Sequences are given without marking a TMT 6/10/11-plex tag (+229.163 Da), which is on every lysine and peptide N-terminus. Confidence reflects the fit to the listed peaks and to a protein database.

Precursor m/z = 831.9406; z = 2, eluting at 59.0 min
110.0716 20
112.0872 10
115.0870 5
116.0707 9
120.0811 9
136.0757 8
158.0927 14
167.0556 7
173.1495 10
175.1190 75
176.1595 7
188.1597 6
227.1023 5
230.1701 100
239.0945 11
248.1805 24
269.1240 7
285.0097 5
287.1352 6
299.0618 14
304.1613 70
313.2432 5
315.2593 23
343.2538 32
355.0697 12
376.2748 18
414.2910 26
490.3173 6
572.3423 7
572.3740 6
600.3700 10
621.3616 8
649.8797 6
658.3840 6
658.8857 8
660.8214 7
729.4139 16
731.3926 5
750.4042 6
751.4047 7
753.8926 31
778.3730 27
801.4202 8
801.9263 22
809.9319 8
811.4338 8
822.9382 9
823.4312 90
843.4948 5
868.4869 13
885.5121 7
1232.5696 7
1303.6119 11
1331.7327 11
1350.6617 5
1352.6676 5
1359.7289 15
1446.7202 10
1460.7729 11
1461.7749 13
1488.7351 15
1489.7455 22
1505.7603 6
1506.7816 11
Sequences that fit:
* LAWERPTFEER, 99%
PTMs: only the fixed ones
Share of listed intensity explained: 59%
Backbone bonds with an ion: 7 of 10
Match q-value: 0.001
Protein: Myomesin 2 (MYOM2, F7AS17)
Species: Equus caballus
Stretches of unproven order: P6-E9
Assignments: 175.1190 -> y1, 304.1613 -> y2, 778.3730 -> y6, 660.8214 -> y10++, 343.2538 -> b1, 414.2910 -> b2, 600.3700 -> b3, 729.4139 -> b4, 885.5121 -> b5, 1359.7289 -> b9, 158.0927 -> y1-NH3, 287.1352 -> y2-NH3, 1232.5696 -> y9-NH3, 1303.6119 -> y10-NH3, 868.4869 -> b5-NH3, 315.2593 -> a1, 572.3740 -> a3, 1331.7327 -> a9, 822.9382 -> parent-H2O++, 823.4312 -> parent-NH3++, 112.0872 -> immonium R-NH3, 120.0811 -> immonium F, 230.1701 -> whole tag

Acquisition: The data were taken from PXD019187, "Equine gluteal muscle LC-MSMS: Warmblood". The specimen is from Equus caballus. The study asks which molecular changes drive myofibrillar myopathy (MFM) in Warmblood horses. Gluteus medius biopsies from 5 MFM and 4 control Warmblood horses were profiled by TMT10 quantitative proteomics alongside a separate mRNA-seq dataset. Protease for the digest: trypsin. Source instrument: Q Exactive HF.